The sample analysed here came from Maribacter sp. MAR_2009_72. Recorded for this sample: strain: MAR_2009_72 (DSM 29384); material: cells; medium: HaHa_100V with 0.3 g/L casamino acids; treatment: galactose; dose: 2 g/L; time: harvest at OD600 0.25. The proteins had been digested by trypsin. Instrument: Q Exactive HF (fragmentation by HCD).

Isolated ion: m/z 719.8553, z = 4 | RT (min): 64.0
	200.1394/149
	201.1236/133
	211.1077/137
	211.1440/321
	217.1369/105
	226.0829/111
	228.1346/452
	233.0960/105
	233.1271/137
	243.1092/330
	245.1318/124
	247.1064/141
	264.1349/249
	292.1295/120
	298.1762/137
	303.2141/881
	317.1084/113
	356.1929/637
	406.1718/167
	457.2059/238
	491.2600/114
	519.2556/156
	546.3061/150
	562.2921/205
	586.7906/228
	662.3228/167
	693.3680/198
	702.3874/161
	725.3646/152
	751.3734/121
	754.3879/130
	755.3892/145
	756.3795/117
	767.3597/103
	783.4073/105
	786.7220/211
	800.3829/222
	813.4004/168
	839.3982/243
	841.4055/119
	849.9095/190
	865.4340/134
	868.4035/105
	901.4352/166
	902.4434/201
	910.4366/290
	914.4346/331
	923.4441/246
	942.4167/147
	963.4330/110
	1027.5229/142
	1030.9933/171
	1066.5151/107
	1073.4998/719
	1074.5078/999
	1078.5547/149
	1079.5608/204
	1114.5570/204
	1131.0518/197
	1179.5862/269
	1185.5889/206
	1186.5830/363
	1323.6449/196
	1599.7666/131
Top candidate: INQYPLSSQFVFEHIYANYSGDKR
How sure: confident
PTMs: none
Monoisotopic mass: 2875.3929 Da
Mass error: -0.3 ppm
Share of listed intensity explained: 68%
Cleavages seen: 18 of 23
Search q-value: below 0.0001
Precursor neutral mass: 2875.392 Da
Order not fixed by the main ion series: I1-N2, S8-Q9, F12-E13, S20-D22
Explained peaks:
	200.1394/149 "a2"
	201.1236/133 "int LS"
	211.1077/137 "b2-NH3"
	211.1440/321 "int PL"
	217.1369/105 "unknown"
	226.0829/111 "unknown"
	228.1346/452 "b2"
	233.0960/105 "unknown"
	233.1271/137 "unknown"
	243.1092/330 "int NQ"
	245.1318/124 "unknown"
	247.1064/141 "unknown"
	264.1349/249 "int QY-CO"
	292.1295/120 "int QY"
	298.1762/137 "int PLS"
	303.2141/881 "y2"
	317.1084/113 "unknown"
	356.1929/637 "b3"
	406.1718/167 "int NQY"
	457.2059/238 "unknown"
	491.2600/114 "a4"
	519.2556/156 "b4"
	546.3061/150 "unknown"
	562.2921/205 "y5"
	586.7906/228 "unknown"
	662.3228/167 "y11²⁺"
	693.3680/198 "unknown"
	702.3874/161 "unknown"
	725.3646/152 "y6"
	751.3734/121 "unknown"
	754.3879/130 "unknown"
	755.3892/145 "unknown"
	756.3795/117 "unknown"
	767.3597/103 "unknown"
	783.4073/105 "unknown"
	786.7220/211 "y20³⁺"
	800.3829/222 "y13²⁺"
	813.4004/168 "unknown"
	839.3982/243 "y7"
	841.4055/119 "y14-NH3²⁺"
	849.9095/190 "y14²⁺"
	865.4340/134 "unknown"
	868.4035/105 "unknown"
	901.4352/166 "b23³⁺"
	902.4434/201 "unknown"
	910.4366/290 "y8"
	914.4346/331 "y15-H2O²⁺"
	923.4441/246 "y15²⁺"
	942.4167/147 "unknown"
	963.4330/110 "unknown"
	1027.5229/142 "unknown"
	1030.9933/171 "y17²⁺"
	1066.5151/107 "unknown"
	1073.4998/719 "y9"
	1074.5078/999 "y18²⁺"
	1078.5547/149 "unknown"
	1079.5608/204 "unknown"
	1114.5570/204 "unknown"
	1131.0518/197 "y19²⁺"
	1179.5862/269 "y20²⁺"
	1185.5889/206 "unknown"
	1186.5830/363 "y10"
	1323.6449/196 "y11"
	1599.7666/131 "y13"